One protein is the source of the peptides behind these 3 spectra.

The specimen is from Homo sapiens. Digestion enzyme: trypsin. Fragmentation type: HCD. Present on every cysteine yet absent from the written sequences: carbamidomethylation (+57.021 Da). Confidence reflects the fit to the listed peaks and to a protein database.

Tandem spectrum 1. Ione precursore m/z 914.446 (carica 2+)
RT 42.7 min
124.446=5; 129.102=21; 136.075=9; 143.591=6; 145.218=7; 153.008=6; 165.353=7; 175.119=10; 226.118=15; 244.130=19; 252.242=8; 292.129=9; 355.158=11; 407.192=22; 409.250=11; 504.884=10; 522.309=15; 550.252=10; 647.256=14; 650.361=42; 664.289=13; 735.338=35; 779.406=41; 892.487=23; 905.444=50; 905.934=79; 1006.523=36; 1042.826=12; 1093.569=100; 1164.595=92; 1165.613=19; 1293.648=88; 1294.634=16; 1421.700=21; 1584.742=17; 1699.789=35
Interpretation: KDYQEASNLEQFVTR - 0.99
Peaks accounted for:
124.446=5 [n/a]; 129.102=21 [n/a]; 136.075=9 [Imm-Y]; 143.591=6 [n/a]; 145.218=7 [n/a]; 153.008=6 [n/a]; 165.353=7 [n/a]; 175.119=10 [y1]; 226.118=15 [b2-H2O]; 244.130=19 [b2]; 252.242=8 [n/a]; 292.129=9 [int YQ]; 355.158=11 [n/a]; 407.192=22 [b3]; 409.250=11 [n/a]; 504.884=10 [n/a]; 522.309=15 [y4]; 550.252=10 [n/a]; 647.256=14 [b5-NH3]; 650.361=42 [y5]; 664.289=13 [b5]; 735.338=35 [b6]; 779.406=41 [y6]; 892.487=23 [y7]; 905.444=50 [precursor-H2O++]; 905.934=79 [precursor-NH3++]; 1006.523=36 [y8]; 1042.826=12 [n/a]; 1093.569=100 [y9]; 1164.595=92 [y10]; 1165.613=19 [n/a]; 1293.648=88 [y11]; 1294.634=16 [n/a]; 1421.700=21 [y12]; 1584.742=17 [y13]; 1699.789=35 [y14]

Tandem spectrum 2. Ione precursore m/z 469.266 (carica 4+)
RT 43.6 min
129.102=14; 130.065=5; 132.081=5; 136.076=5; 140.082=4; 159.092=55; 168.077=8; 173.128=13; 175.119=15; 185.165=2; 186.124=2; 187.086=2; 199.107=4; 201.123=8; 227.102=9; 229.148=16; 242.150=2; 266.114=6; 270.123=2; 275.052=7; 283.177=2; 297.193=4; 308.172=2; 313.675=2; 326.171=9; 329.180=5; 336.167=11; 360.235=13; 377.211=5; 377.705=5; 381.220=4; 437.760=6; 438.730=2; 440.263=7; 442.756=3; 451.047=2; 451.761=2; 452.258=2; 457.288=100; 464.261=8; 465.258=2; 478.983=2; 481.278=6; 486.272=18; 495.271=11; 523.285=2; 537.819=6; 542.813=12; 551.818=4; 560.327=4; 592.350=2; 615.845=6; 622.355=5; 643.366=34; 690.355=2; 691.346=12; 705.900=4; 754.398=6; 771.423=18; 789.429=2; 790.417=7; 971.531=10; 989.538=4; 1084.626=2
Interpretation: (-17.03)-QGPAKPEVLSIQWPGKR - 0.90
Peaks accounted for:
129.102=14 [n/a]; 130.065=5 [n/a]; 132.081=5 [n/a]; 136.076=5 [n/a]; 140.082=4 [n/a]; 159.092=55 [Imm-W]; 168.077=8 [n/a]; 173.128=13 [int LS-CO]; 175.119=15 [y1]; 185.165=2 [n/a]; 186.124=2 [int GK]; 187.086=2 [n/a]; 199.107=4 [int PE-CO]; 201.123=8 [int LS]; 227.102=9 [int PE]; 229.148=16 [y4++]; 242.150=2 [int IQ]; 266.114=6 [b3]; 270.123=2 [n/a]; 275.052=7 [n/a]; 283.177=2 [int PGK]; 297.193=4 [int PAK]; 308.172=2 [n/a]; 313.675=2 [y5-NH3++]; 326.171=9 [int PEV]; 329.180=5 [int SIQ]; 336.167=11 [n/a]; 360.235=13 [y3]; 377.211=5 [n/a]; 377.705=5 [y6-NH3++]; 381.220=4 [n/a]; 437.760=6 [n/a]; 438.730=2 [n/a]; 440.263=7 [y4-NH3]; 442.756=3 [y7++]; 451.047=2 [n/a]; 451.761=2 [n/a]; 452.258=2 [n/a]; 457.288=100 [y4]; 464.261=8 [n/a]; 465.258=2 [n/a]; 478.983=2 [n/a]; 481.278=6 [n/a]; 486.272=18 [y8++]; 495.271=11 [n/a]; 523.285=2 [int PAKPE]; 537.819=6 [n/a]; 542.813=12 [y9++]; 551.818=4 [n/a]; 560.327=4 [n/a]; 592.350=2 [y10++]; 615.845=6 [n/a]; 622.355=5 [int PAKPEV]; 643.366=34 [y5]; 690.355=2 [n/a]; 691.346=12 [b7]; 705.900=4 [n/a]; 754.398=6 [y6-NH3]; 771.423=18 [y6]; 789.429=2 [n/a]; 790.417=7 [b8]; 971.531=10 [y8]; 989.538=4 [n/a]; 1084.626=2 [y9]

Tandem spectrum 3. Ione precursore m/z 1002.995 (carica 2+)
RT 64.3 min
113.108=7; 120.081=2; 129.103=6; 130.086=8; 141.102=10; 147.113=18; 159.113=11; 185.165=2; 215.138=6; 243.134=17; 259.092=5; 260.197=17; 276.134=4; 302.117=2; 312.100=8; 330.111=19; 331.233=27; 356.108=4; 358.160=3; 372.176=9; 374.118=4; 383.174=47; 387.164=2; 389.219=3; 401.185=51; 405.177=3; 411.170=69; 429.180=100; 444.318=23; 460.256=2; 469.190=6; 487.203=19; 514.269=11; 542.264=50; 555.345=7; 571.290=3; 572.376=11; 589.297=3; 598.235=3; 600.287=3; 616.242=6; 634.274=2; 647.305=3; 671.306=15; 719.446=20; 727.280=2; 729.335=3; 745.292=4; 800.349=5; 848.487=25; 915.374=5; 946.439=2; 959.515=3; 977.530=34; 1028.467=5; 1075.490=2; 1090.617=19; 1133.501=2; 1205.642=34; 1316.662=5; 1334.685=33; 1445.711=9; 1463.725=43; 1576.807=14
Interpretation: (-17.03)-QMSVIEEDLEEFQLALK - 0.99
Peaks accounted for:
113.108=7 [n/a]; 120.081=2 [Imm-F]; 129.103=6 [y1-H2O]; 130.086=8 [y1-NH3]; 141.102=10 [n/a]; 147.113=18 [y1]; 159.113=11 [n/a]; 185.165=2 [n/a]; 215.138=6 [int IE-CO]; 243.134=17 [int IE]; 259.092=5 [int EE]; 260.197=17 [y2]; 276.134=4 [int FQ]; 302.117=2 [a3]; 312.100=8 [b3-H2O]; 330.111=19 [b3]; 331.233=27 [y3]; 356.108=4 [int EED-H2O]; 358.160=3 [int EDL]; 372.176=9 [int IEE]; 374.118=4 [int EED]; 383.174=47 [n/a]; 387.164=2 [int EFQ-H2O]; 389.219=3 [int FQL]; 401.185=51 [a4]; 405.177=3 [int EFQ]; 411.170=69 [b4-H2O]; 429.180=100 [b4]; 444.318=23 [y4]; 460.256=2 [int FQLA]; 469.190=6 [n/a]; 487.203=19 [int IEED]; 514.269=11 [a5]; 542.264=50 [b5]; 555.345=7 [y5-NH3]; 571.290=3 [n/a]; 572.376=11 [y5]; 589.297=3 [n/a]; 598.235=3 [n/a]; 600.287=3 [n/a]; 616.242=6 [n/a]; 634.274=2 [n/a]; 647.305=3 [n/a]; 671.306=15 [b6]; 719.446=20 [y6]; 727.280=2 [n/a]; 729.335=3 [n/a]; 745.292=4 [n/a]; 800.349=5 [b7]; 848.487=25 [y7]; 915.374=5 [b8]; 946.439=2 [n/a]; 959.515=3 [y8-H2O]; 977.530=34 [y8]; 1028.467=5 [b9]; 1075.490=2 [n/a]; 1090.617=19 [y9]; 1133.501=2 [n/a]; 1205.642=34 [y10]; 1316.662=5 [y11-H2O]; 1334.685=33 [y11]; 1445.711=9 [y12-H2O]; 1463.725=43 [y12]; 1576.807=14 [y13]

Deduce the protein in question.
N-terminal EF-hand calcium-binding protein 1 (NECAB1, Q8N987).

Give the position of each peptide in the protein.
KDYQEASNLEQFVTR (119-133), QGPAKPEVLSIQWPGKR (166-182), QMSVIEEDLEEFQLALK (257-273).

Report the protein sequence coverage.
They cover 14% of the protein, 49 of its 351 residues.